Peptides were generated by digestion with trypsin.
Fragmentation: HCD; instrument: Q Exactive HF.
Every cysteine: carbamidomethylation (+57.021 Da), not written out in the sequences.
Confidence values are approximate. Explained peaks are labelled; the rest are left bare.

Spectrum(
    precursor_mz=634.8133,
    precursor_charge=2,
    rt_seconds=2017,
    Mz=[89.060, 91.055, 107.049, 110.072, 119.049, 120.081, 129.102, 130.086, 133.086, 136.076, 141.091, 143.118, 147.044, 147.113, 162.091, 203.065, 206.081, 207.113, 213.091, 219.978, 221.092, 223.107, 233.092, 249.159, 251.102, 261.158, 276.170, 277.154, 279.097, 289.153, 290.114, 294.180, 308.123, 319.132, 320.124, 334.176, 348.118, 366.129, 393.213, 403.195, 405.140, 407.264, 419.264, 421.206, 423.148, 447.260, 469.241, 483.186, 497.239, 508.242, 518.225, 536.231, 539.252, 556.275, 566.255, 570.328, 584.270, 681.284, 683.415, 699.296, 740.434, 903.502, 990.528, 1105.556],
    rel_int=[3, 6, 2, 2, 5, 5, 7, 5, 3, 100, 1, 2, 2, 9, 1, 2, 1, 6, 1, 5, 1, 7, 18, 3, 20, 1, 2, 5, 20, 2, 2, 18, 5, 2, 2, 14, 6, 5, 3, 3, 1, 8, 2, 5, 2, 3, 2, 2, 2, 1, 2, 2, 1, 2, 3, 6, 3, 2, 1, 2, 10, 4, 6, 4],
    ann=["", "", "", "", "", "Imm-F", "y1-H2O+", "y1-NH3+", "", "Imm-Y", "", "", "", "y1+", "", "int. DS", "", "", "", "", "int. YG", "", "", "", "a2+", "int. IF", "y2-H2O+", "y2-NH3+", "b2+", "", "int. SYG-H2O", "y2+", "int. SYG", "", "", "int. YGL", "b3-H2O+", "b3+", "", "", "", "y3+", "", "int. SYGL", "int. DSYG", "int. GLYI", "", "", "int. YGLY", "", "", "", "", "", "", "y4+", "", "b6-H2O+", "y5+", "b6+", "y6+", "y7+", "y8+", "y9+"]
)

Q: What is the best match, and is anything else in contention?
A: YDSYGLYIFK [0.99]

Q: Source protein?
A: Histone H2B (PF3D7_1105100, Q8IIV1), residues 27 to 36.

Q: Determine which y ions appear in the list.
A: y1, y2, y3, y4, y5, y6, y7, y8 and y9.

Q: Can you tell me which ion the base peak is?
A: The signal at m/z 136.076 corresponds to Imm-Y, namely the immonium ion of tyrosine.